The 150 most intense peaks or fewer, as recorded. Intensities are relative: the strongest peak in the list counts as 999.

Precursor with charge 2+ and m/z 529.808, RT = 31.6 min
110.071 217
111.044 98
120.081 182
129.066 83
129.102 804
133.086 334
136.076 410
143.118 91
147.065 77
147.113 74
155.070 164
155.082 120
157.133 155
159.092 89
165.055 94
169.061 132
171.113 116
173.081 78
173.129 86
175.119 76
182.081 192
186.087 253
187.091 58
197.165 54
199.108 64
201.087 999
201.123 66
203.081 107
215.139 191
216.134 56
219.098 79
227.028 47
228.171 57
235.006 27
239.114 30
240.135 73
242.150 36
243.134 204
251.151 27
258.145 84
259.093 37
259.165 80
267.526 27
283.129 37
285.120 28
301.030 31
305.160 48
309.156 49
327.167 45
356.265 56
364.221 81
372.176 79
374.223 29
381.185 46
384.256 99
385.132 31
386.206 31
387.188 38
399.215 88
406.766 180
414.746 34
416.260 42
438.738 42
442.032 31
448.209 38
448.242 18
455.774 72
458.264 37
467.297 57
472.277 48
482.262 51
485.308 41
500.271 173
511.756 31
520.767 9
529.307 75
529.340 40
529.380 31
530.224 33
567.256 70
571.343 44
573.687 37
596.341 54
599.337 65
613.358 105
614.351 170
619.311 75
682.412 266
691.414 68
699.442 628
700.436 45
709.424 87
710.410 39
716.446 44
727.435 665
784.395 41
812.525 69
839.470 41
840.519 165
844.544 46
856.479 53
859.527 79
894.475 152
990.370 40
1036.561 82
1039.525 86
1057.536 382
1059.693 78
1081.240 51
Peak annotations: 219.098 (y2) | 228.171 (b2) | 356.265 (b3) | 485.308 (b4) | 614.351 (b5) | 727.435 (b6) | 364.221 (b6++) | 840.519 (b7) | 201.087 (y2-H2O) | 467.297 (b4-H2O) | 596.341 (b5-H2O) | 709.424 (b6-H2O) | 710.410 (b6-NH3) | 699.442 (a6) | 812.525 (a7) | 372.176 (internal EEI) | 387.188 (internal KEE) | 500.271 (internal KEEI)
Possible peptides:
  KVKEEIIEA - 99%
Formula: C47H83N11O16
Monoisotopic mass: 1057.6019 Da
Share of listed intensity explained: 29%
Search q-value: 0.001
Protein's organism: Homo sapiens

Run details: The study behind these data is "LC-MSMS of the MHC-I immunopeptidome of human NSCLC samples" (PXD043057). Biological source: Homo sapiens. Sample details: material: lung tumor tissue; clinical group: non-small cell lung carcinoma; extract: MHC class I immunoprecipitation (W6/32), eluted peptides. No protease step here; the peptides were measured undigested. Source instrument: orbitrap.